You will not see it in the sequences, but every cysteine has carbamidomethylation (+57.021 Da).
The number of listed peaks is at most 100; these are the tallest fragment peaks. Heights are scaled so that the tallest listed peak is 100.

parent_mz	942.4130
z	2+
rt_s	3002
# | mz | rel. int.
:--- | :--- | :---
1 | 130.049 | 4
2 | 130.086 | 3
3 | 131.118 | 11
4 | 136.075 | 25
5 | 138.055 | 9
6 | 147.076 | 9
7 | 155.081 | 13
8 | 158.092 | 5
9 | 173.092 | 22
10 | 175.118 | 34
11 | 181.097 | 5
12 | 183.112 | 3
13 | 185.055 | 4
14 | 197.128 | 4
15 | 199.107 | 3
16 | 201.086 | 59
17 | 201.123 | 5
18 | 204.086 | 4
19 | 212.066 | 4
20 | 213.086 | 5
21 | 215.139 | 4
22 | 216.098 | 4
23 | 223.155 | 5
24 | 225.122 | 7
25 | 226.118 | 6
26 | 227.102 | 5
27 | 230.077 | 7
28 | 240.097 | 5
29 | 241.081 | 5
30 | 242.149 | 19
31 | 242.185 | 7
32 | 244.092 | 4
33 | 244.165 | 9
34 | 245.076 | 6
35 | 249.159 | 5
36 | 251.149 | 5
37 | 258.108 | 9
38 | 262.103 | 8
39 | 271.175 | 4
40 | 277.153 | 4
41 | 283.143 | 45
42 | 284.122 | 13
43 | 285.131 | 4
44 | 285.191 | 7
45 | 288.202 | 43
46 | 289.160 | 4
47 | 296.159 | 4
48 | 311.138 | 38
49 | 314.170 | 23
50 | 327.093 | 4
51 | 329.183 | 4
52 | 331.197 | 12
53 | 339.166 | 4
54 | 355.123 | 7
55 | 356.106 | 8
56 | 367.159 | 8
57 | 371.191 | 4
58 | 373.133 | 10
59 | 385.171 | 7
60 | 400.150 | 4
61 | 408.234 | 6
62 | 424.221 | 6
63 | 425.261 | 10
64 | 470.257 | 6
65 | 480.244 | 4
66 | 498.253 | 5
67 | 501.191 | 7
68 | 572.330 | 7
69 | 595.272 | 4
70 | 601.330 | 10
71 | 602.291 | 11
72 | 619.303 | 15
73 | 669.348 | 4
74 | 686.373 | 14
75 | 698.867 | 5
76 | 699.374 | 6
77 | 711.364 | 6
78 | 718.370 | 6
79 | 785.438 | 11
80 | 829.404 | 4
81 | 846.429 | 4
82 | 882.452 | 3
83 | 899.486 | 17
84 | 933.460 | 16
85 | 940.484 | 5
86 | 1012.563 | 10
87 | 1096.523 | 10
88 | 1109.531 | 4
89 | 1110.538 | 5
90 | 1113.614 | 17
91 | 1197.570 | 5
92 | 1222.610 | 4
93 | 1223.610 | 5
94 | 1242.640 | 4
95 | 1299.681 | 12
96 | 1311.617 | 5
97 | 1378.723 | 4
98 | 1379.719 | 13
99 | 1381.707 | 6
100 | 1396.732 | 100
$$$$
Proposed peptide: DNNNDNTYSQVSEDLR
Confidence: 90%
Lower-ranked matches: none in contention
Mods: none
Theoretical neutral mass: 1882.7929 Da
Precursor mass error: +9.8 ppm
Matched intensity: 19%
Bond coverage: 10 of 15
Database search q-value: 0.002
Taxon: Vicugna pacos
Order not fixed by the main ion series: D1-N2, N3-D5, S12-D14
Marked peaks: 136.08 = Y immonium, 158.09 = y1-NH3, 175.12 = y1, 212.07 = b2-H2O, 230.08 = b2, 271.18 = y2-NH3, 288.20 = y2, 327.09 = b3-NH3, 619.30 = y5, 718.37 = y6, 829.40 = y7-NH3, 846.43 = y7, 933.46 = y8, 1096.52 = y9, 1197.57 = y10, 1311.62 = y11

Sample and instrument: Origin (species): Vicugna pacos. Recorded for this sample: material: follicular fluid; time: preovulatory (7-9 mm follicles). Digestion protease: trypsin. Data were collected with HCD fragmentation on Q Exactive.